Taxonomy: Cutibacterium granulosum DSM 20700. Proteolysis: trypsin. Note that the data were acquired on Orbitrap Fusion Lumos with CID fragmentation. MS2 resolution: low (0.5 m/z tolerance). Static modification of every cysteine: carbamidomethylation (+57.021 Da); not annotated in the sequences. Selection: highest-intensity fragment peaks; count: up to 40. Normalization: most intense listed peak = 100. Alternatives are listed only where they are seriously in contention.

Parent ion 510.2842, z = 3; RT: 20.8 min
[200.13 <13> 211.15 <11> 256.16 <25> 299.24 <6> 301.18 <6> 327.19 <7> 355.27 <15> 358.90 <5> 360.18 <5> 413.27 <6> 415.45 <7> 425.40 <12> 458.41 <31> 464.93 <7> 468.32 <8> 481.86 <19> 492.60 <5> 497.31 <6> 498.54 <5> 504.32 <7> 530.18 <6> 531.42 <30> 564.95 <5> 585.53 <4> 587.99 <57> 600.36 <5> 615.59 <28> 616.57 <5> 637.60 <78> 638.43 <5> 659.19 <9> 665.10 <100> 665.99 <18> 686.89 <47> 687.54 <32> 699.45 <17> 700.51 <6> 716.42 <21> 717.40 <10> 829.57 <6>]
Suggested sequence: GVVVIVHGAAEHQGR
Conf.: high
Mods: none
Elemental formula: C66H109N23O19
Calculated mass: 1527.8270 Da
Mass error: +2.5 ppm
Explained intensity: 49%
Bond coverage: 8 of 14
Measured neutral mass: 1527.831 Da
Order not shown by the fragments: G1-V2, G8-E11, Q13-R15
Fragment matches: {"360.18": "y3", "497.31": "y4", "413.27": "y8++", "481.86": "y9++", "531.42": "y10++", "587.99": "y11++", "637.60": "y12++", "425.40": "y12+++", "686.89": "y13++", "458.41": "y13+++", "256.16": "b3", "355.27": "b4", "468.32": "b5", "585.53": "b12++"}